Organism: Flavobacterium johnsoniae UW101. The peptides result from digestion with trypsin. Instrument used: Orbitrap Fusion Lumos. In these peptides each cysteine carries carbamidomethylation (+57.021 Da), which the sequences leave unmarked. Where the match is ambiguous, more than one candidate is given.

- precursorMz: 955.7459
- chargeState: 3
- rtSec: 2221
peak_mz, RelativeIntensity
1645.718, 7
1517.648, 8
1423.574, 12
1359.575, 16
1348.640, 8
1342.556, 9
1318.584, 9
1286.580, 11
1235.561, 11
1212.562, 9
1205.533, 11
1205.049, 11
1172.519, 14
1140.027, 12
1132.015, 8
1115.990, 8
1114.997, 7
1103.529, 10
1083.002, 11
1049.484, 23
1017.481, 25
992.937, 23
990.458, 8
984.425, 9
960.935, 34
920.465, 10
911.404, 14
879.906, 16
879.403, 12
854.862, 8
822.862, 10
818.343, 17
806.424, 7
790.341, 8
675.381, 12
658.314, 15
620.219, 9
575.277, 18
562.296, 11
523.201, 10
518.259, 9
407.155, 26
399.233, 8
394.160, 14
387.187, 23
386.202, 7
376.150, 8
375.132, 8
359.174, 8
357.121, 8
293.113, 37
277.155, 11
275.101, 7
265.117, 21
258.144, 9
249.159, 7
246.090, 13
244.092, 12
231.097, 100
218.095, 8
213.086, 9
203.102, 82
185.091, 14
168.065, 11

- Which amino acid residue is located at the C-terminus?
  Lysine, symbol K.

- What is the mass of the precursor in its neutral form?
  Take the m/z, subtract 1.00728, multiply what remains by 3, and you get 2864.216 Da.

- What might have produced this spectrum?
  TEYENMLYLERPGCNLCM(ox)GNQEK
ID confidence: 0.99
Not ruled out: none

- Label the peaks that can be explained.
  203.102 = a2+ | 213.086 = b2-H2O+ | 218.095 = internal-NM-CO | 231.097 = b2+ | 244.092 = internal-EN | 246.090 = internal-NM | 249.159 = internal-LY-CO | 258.144 = y2-H2O+ | 265.117 = internal-EY-CO | 275.101 = internal-EY-H2O | 277.155 = internal-LY | 293.113 = internal-EY | 357.121 = internal-ENM-H2O | 359.174 = internal-NML | 375.132 = internal-ENM | 376.150 = b3-H2O+ | 386.202 = y3-H2O+ | 387.187 = y3-NH3+ | 394.160 = b3+ | 399.233 = internal-LER | 407.155 = internal-YEN | 518.259 = y4+ | 523.201 = b4+ | 562.296 = internal-YLER | 575.277 = y5+ | 620.219 = b5-NH3+ | 658.314 = y6-CH4SO+ | 790.341 = y13++ | 818.343 = y7-CH4SO+ | 822.862 = y14-CH4SO++ | 854.862 = y14++ | 879.403 = y15-CH4SO++ | 879.906 = y15-CH4SO++ M+1 | 911.404 = y15++ | 960.935 = y16-CH4SO++ | 984.425 = y16-NH3++ | 992.937 = y16++ | 1017.481 = y17-CH4SO++ | 1049.484 = y17++ | 1083.002 = y18-CH4SO++ | 1114.997 = y18++ | 1359.575 = y12-CH4SO+ | 1423.574 = y12+

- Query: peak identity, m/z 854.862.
  m/z 854.862 represents y14++, namely the last 14 residues (ERPGCNLCMGNQEK), charge 2+.